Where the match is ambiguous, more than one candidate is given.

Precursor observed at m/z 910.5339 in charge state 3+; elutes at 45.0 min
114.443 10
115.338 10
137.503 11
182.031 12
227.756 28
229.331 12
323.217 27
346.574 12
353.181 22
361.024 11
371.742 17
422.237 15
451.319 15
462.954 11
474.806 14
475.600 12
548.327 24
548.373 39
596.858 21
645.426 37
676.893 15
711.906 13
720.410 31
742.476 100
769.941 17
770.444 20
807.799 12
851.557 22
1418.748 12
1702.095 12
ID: (+304.21)-NK(+304.21)PGPYSSVPPPSAPPPK(+304.21)
Assignment confidence: confident, 99%
Chemical formula: C108[13C]21H204N24[15N]6O33 | Calculated mass: 2728.5734 Da | Matched intensity: 61% | Cleavages seen: 9 of 17 | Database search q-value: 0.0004 | Protein: Nucleolar and coiled-body phosphoprotein 1 (NOLC1, Q14978) | Protein positions: 284-301 | Taxon: Homo sapiens | Residues the ladder does not order: N1-K2, G4-S7, P10-A14
Peak assignments: 323.22 -> y3 2+ | 353.18 -> int(PPSA) | 371.74 -> y4 2+ | 451.32 -> y1 | 474.81 -> b3 2+ | 548.37 -> y2 | 645.43 -> y3 | 676.89 -> b7 2+ | 720.41 -> b8 2+ | 742.48 -> y4 | 769.94 -> b9 2+ | 770.44 -> b9 2+ 13C | 851.56 -> b2

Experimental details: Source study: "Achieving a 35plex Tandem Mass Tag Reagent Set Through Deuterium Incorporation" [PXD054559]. Species of origin: Homo sapiens. Sample conditions: material: cells. Digestion was done with trypsin. Ions fragmented via HCD.